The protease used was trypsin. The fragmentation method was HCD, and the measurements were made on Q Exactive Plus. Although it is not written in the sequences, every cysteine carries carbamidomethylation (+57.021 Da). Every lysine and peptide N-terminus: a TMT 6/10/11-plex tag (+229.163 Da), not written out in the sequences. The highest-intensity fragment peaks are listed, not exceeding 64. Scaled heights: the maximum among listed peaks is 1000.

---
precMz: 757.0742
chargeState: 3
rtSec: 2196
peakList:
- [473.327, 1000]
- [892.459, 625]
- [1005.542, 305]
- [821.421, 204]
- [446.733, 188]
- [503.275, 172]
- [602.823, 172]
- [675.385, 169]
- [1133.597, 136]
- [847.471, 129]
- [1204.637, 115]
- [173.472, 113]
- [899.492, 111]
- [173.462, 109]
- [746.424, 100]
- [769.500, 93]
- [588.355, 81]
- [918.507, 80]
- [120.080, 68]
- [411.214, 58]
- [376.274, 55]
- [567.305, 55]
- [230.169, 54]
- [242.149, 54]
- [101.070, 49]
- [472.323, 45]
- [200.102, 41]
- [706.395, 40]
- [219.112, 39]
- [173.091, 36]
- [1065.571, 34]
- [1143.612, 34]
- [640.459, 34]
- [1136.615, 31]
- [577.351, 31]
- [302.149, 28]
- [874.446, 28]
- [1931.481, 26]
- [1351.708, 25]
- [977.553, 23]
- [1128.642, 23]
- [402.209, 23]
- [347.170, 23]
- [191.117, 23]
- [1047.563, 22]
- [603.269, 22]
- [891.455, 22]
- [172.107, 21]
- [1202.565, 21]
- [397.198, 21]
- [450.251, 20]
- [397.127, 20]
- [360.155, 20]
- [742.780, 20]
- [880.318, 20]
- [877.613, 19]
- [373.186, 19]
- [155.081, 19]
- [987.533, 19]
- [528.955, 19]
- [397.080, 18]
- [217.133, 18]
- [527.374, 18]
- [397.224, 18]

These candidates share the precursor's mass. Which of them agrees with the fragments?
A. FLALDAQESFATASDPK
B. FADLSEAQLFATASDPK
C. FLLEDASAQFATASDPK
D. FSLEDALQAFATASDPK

Result: D, FSLEDALQAFATASDPK.

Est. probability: 99%
Annotated peaks: 101.070: immonium Q; 120.080: immonium F; 155.081: int AT-H2O; 172.107: int QA-CO; 173.091: int AT; 191.117: int AF-CO; 200.102: int QA; 219.112: int AF; 230.169: cleaved tag; 242.149: int LQ; 347.170: int QAF; 376.274: y1; 473.327: y2; 577.351: b3; 588.355: y3; 675.385: y4; 706.395: b4; 746.424: y5; 821.421: b5; 847.471: y6; 874.446: b6-H2O; 892.459: b6; 918.507: y7; 977.553: a7; 987.533: b7-H2O; 1005.542: b7; 1047.563: y8-H2O; 1065.571: y8; 1133.597: b8; 1136.615: y9; 1204.637: b9; 1351.708: b10